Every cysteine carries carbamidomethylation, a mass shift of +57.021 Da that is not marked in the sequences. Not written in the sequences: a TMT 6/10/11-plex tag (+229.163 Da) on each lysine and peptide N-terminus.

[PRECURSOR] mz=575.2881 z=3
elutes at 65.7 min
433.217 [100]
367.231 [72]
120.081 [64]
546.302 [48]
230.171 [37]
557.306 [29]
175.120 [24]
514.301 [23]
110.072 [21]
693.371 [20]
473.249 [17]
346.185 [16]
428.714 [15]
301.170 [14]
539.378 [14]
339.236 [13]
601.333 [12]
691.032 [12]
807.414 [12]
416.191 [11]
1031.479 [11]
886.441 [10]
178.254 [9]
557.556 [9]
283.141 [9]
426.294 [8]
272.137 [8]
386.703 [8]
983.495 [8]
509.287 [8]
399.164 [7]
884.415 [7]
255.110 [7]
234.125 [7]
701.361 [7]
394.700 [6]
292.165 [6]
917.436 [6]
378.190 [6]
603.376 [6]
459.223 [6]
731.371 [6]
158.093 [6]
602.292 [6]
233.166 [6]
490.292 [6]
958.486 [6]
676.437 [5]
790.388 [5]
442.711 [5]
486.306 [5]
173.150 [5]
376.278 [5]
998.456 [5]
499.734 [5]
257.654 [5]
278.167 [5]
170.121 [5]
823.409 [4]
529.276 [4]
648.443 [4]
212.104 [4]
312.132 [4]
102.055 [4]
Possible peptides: unassigned
Observed mass: 1722.842 Da

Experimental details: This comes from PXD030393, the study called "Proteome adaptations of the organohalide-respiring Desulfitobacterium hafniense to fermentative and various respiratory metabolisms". The sample was taken from Desulfitobacterium hafniense DCB-2. Sample details: strain: DCB-2; material: cells; extract: OFF-Gel peptide fraction; fraction: 09. Digestion enzyme: trypsin. The peptide ions were fragmented by HCD; the mass spectrometer was Orbitrap Fusion Lumos.